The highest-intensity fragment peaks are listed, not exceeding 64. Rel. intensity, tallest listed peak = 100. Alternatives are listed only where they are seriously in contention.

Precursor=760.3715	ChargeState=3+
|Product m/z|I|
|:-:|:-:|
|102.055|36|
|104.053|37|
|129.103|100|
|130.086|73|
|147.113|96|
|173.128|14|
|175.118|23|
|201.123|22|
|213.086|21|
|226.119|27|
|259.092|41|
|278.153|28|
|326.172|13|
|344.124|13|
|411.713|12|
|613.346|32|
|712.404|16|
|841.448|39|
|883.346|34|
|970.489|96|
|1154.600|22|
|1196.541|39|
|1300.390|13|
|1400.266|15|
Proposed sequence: RAGINTVQ[Deamidated]ELANKTEEDMMK, probability 0.90
PTMs: deamidation on Q8; Calculated mass: 2278.0933 Da; Bond coverage: 9 of 19; Protein match: DNA-directed RNA polymerase subunit alpha (rpoA, P20429)
Annotated peaks:
147.11 y(1)
278.15 y(2)
883.35 y(7)
1196.54 y(10)
613.35 b(6)
712.40 b(7)
841.45 b(8)
970.49 b(9)
1154.60 b(11)
129.10 y(1)-H2O
130.09 y(1)-NH3
173.13 TV-CO internal
201.12 TV internal
259.09 Q[Deamidated]E internal
102.06 Imm-E
104.05 Imm-M

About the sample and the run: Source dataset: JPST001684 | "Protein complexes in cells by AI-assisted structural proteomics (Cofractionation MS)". Material from Bacillus subtilis subsp. subtilis str. 168 was analysed. Sample conditions: strain: 168. enzyme=trypsin. Acquired on Q Exactive.